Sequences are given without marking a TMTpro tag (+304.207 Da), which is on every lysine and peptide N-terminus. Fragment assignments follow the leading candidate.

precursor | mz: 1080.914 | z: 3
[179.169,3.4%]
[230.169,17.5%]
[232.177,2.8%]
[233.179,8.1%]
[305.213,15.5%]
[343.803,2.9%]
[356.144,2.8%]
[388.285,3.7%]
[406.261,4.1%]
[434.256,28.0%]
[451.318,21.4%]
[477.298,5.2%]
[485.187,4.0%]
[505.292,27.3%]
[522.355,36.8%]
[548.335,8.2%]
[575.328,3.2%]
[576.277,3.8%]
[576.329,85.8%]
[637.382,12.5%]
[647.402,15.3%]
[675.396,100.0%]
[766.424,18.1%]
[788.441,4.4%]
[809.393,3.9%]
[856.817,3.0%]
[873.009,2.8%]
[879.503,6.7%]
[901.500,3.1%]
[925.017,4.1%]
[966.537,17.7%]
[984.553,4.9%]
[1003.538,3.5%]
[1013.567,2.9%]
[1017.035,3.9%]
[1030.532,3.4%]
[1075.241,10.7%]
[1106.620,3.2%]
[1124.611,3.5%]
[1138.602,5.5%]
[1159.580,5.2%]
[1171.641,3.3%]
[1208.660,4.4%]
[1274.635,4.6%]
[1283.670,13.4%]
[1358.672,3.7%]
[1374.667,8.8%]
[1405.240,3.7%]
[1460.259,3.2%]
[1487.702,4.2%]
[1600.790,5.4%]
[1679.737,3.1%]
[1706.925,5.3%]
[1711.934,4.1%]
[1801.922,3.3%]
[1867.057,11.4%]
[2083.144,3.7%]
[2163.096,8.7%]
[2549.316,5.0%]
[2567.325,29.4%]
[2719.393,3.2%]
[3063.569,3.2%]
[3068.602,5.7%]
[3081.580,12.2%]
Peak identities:
mz,ion
451.318,y1 +K
522.355,y2 +A
637.382,y3 +D
766.424,y4 +E
879.503,y5 +I
966.537,y6 +S
1208.660,y8 +EI
1867.057,y11 +PEK
984.553,y12++ +T
1283.670,y18++
434.256,b1 +E
505.292,b2 +A
576.329,b3 +A
675.396,b4 +V
901.500,b6 +PE
1030.532,b7 +E
1159.580,b8 +E
1374.667,b11 +GGT
1017.035,b14++ +PEK
2719.393,b20
2549.316,y18-NH3
406.261,a1
477.298,a2
548.335,a3
647.402,a4
1075.241,precursor-NH3+++
356.144,int(PEE)
485.187,int(PEEE)
788.441,int(PEKE)
305.213,intact tag
Proposed sequence: EAAVPEEEGGTPEKEISIEDAK (99%)
PTMs: only the fixed ones | Chemical formula: C122[13C]21H233N27[15N]6O50 | Bond coverage: 16 of 21 | Observed mass: 3239.720 Da

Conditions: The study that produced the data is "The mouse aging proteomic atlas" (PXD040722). Material from Mus musculus was analysed. Sample conditions: strain: C57BL/6J; genotype: wild type; mixed in run: ages 6, 15, 24 and 30 months. Digestion: trypsin. Spectrometer: Orbitrap Fusion Lumos.